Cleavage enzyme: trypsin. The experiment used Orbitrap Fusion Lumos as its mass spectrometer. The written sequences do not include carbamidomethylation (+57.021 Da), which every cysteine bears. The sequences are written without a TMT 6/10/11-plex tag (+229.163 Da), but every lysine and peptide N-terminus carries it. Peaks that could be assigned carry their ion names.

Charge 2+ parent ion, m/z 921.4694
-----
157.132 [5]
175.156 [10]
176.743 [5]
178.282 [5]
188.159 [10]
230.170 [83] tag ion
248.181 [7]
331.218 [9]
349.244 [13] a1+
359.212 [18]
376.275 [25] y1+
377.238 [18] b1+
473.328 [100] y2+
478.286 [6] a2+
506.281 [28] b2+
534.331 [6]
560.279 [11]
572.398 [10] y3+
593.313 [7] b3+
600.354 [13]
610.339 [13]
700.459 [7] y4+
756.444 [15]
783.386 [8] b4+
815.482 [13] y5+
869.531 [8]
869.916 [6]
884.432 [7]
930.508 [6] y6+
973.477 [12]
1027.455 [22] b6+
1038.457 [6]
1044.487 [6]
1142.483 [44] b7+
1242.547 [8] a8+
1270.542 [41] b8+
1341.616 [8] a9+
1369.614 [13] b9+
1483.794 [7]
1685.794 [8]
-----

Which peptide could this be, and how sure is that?
FESW[+3.9949]EDDQVPK 90%

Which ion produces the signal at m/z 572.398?
What appears at m/z 572.398 is y3+, namely the last 3 residues (VPK), charge 1+.

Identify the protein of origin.
Lipopolysaccharide-responsive and beige-like anchor protein (Lrba, Q9ESE1), residues 2281 to 2291.